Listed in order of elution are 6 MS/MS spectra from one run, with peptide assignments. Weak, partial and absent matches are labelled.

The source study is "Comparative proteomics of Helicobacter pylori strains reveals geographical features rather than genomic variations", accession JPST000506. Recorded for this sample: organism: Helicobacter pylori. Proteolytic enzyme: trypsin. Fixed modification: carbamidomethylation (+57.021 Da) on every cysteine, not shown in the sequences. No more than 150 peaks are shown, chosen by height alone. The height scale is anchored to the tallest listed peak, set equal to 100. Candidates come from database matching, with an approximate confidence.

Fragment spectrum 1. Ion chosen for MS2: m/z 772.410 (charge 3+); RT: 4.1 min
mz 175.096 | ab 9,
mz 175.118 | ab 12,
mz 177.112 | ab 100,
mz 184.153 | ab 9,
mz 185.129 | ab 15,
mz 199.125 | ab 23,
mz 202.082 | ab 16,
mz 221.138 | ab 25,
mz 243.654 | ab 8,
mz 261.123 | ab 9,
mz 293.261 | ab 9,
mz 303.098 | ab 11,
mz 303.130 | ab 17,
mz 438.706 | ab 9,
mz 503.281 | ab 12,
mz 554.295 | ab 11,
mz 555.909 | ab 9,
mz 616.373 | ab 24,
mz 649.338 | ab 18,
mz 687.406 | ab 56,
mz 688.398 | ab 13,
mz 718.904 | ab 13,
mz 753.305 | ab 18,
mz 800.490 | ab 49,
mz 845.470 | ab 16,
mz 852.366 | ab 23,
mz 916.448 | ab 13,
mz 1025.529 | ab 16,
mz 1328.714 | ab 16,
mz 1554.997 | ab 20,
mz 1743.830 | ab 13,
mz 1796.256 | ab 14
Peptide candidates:
#1 SNTPYPTLLDDNALLALLQDK (90%)
Calculated mass: 2314.2056 Da; Intensity explained: 30%; Stretches of unproven order: S1-N2, P4-L9, D10-L14, L18-K21
Annotation: 503.281 = y4, 616.373 = y5, 687.406 = y6, 800.490 = y7, 1328.714 = y12, 202.082 = b2, 303.130 = b3

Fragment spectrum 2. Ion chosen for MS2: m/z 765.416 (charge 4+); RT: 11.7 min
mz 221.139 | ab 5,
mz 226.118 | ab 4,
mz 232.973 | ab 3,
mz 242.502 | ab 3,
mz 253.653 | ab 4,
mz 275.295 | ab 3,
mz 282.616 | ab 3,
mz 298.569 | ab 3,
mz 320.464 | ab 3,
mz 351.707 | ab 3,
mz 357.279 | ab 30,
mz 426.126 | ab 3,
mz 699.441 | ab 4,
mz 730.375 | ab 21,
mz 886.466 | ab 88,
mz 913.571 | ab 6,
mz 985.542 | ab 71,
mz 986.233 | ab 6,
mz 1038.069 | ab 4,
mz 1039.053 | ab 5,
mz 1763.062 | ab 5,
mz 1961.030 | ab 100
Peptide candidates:
#1 KSVLASLLTFLNRNECNIVGVSYLGYK (60%)
Annotation: 730.375 = y6, 886.466 = y8, 985.542 = y9, 699.441 = b7, 913.571 = b9, 1961.030 = b17

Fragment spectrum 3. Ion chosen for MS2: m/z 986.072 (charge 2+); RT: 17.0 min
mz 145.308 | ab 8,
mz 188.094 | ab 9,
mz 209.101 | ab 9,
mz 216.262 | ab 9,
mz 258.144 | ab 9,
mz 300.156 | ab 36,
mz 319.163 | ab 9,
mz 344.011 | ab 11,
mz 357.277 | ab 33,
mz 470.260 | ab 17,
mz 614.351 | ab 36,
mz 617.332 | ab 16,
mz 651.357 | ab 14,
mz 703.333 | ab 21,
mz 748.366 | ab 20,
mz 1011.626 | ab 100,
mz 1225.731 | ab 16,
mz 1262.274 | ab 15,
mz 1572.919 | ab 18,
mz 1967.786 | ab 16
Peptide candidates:
#1 DALVAFMLVGVLKPVVGDK (90%)
Calculated mass: 1970.1275 Da; Intensity explained: 60%; Stretches of unproven order: D1-L3, L8-V9, G10-K13, P14-V16, G17-K19
Annotation: 319.163 = y3, 614.351 = y6, 1011.626 = y10, 1572.919 = y15, 300.156 = b3, 470.260 = b5, 617.332 = b6, 748.366 = b7

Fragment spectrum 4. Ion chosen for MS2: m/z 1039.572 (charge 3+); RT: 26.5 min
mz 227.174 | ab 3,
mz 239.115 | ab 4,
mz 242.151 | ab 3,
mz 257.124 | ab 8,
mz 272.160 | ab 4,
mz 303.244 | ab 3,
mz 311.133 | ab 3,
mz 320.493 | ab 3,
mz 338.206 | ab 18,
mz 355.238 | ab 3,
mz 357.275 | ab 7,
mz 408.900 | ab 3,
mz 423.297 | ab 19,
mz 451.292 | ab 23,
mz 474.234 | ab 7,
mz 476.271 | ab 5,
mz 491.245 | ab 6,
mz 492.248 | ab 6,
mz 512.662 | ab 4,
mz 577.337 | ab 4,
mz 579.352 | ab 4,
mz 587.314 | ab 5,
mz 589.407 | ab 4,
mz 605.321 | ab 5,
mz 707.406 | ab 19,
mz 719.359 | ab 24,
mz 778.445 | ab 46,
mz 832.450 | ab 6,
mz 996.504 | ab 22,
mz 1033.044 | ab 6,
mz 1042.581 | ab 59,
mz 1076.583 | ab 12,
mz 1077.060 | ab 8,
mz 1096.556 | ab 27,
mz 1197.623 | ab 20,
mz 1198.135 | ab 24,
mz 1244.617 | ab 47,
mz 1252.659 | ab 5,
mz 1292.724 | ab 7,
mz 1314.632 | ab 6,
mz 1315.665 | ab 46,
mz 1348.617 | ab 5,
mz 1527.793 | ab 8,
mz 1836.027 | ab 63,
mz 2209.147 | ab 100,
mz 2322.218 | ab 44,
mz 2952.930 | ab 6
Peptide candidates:
#1 QILIQQALGSNDPIVYAHLPIILDEASGK (90%)
Calculated mass: 3115.6918 Da; Intensity explained: 64%; Stretches of unproven order: Q1-I2, I4-A7, N11-D12, P13-A17, H18-L19, P20-I21, L23-D24, E25-K29
Annotation: 491.245 = y5, 719.359 = y7, 832.450 = y8, 1042.581 = y10, 1292.724 = y12, 1836.027 = y17, 1033.044 = y19^2, 1076.583 = y20^2, 2209.147 = y21, 2322.218 = y22, 242.151 = b2, 355.238 = b3, 1096.556 = y21-17^2, 1252.659 = y24-17^2, 338.206 = b3-17, 451.292 = b4-17, 579.352 = b5-17, 707.406 = b6-17, 778.445 = b7-17, 227.174 = int. IL, 257.124 = int. QQ

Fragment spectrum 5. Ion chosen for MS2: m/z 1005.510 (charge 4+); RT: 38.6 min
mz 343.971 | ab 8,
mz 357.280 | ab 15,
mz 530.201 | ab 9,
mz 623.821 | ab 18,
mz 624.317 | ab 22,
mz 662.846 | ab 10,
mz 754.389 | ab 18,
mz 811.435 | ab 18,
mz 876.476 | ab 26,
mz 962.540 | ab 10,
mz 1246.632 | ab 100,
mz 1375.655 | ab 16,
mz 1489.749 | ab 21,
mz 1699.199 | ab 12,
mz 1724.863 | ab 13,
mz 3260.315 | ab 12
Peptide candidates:
#1 KLECAHISALEATTLLGTMLGGYNVEPLIM(ox)GLESQDK (60%)
Annotation: 1246.632 = y11, 623.821 = y11^2, 1375.655 = y12, 876.476 = b16^2, 754.389 = b14-18^2, 624.317 = y11^2+i

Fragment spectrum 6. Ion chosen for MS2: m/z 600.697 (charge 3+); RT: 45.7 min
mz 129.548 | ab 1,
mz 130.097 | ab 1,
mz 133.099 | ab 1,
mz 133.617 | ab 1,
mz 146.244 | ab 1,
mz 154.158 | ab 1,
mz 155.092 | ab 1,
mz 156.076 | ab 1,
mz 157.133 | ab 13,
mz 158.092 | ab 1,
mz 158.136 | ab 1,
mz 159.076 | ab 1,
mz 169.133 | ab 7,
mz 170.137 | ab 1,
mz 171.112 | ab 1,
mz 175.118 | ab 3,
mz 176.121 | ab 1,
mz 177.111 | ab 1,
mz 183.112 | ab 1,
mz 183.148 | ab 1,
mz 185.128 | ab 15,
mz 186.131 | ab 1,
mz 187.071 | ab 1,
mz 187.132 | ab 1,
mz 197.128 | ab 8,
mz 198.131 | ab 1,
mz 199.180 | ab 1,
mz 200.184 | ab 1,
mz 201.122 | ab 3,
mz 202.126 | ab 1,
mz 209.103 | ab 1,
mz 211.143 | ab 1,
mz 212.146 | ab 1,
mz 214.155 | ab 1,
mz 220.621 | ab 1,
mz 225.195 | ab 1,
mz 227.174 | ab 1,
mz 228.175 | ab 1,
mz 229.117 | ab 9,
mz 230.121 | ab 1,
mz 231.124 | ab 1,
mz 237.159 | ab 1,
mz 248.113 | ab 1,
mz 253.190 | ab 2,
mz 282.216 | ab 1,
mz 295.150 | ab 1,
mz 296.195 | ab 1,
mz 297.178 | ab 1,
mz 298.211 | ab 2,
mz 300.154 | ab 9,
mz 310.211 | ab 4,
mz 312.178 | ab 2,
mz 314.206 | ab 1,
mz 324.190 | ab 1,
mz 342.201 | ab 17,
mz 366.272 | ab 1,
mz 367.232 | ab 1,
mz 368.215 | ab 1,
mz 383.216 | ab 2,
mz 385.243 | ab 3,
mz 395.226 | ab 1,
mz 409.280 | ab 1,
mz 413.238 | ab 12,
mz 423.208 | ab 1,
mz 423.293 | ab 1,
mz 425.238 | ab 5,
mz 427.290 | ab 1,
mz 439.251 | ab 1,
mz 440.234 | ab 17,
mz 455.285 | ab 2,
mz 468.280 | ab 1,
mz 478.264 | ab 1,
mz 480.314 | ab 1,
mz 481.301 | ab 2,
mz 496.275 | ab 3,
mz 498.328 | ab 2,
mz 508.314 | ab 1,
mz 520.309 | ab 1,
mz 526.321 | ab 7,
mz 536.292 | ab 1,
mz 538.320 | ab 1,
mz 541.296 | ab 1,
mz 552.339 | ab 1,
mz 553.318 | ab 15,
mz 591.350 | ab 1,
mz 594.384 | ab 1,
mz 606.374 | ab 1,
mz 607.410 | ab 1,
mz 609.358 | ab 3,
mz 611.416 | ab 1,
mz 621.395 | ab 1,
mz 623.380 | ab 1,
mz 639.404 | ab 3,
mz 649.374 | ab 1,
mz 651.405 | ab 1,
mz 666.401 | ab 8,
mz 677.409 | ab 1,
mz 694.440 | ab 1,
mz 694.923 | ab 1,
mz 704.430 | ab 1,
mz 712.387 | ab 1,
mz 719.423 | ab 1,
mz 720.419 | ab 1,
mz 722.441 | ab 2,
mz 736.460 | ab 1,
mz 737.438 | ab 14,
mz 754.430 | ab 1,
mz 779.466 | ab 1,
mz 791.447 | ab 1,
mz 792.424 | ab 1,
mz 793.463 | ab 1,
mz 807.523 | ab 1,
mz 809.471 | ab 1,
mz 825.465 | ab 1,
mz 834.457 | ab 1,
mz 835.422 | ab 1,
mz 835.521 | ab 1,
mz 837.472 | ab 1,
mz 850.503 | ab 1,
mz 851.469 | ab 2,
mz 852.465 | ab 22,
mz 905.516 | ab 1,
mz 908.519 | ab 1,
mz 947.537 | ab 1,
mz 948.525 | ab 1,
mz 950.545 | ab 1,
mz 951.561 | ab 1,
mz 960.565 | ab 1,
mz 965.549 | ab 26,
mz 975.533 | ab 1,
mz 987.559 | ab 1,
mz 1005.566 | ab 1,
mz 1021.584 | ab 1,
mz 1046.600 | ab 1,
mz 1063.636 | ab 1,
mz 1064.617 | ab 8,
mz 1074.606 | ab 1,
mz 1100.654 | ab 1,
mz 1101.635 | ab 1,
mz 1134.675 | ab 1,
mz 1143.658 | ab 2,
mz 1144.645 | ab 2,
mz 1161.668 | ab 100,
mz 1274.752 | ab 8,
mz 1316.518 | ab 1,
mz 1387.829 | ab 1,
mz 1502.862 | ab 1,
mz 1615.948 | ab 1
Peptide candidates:
#1 IALDLLPVIDALLGAHR (99%)
Calculated mass: 1799.0669 Da; Intensity explained: 93%; Stretches of unproven order: I1-A2
Annotation: 175.118 = y1, 312.178 = y2, 383.216 = y3, 440.234 = y4, 220.621 = y4^2, 553.318 = y5, 666.401 = y6, 737.438 = y7, 852.465 = y8, 965.549 = y9, 1064.617 = y10, 1161.668 = y11, 1274.752 = y12, 1387.829 = y13, 1502.862 = y14, 1615.948 = y15, 185.128 = b2, 298.211 = b3, 413.238 = b4, 526.321 = b5, 639.404 = b6, 736.460 = b7, 835.521 = b8, 1063.636 = b10, 1134.675 = b11, 158.092 = y1-17, 295.150 = y2-17, 423.208 = y4-17, 536.292 = y5-17, 649.374 = y6-17, 720.419 = y7-17, 834.457 = y8-18, 947.537 = y9-18, 948.525 = y9-17, 1046.600 = y10-18, 1143.658 = y11-18, 1144.645 = y11-17, 395.226 = b4-18, 508.314 = b5-18, 621.395 = b6-18, 157.133 = a2, 385.243 = a4, 498.328 = a5, 159.076 = int. DA-28, 169.133 = int. PV-28, 171.112 = int. LG, 183.148 = int. LP-28, 187.071 = int. DA, 197.128 = int. PV, 199.180 = int. LL-28, 201.122 = int. LD-28, 209.103 = int. AH, 211.143 = int. LP, 227.174 = int. LL, 229.117 = int. LD, 300.154 = int. ALD, 310.211 = int. LPV, 342.201 = int. LDL, 423.293 = int. LLPV, 425.238 = int. PVID, 439.251 = int. DLLP, 455.285 = int. LDLL, 496.275 = int. PVIDA, 609.358 = int. PVIDAL, 158.136 = a2+i, 170.137 = int. PV-28+i, 176.121 = y1+i, 186.131 = b2+i, 187.132 = b2+2i, 198.131 = int. PV+i, 200.184 = int. LL-28+i, 202.126 = int. LD-28+i, 212.146 = int. LP+i, 228.175 = int. LL+i, 230.121 = int. LD+i, 231.124 = int. LD+2i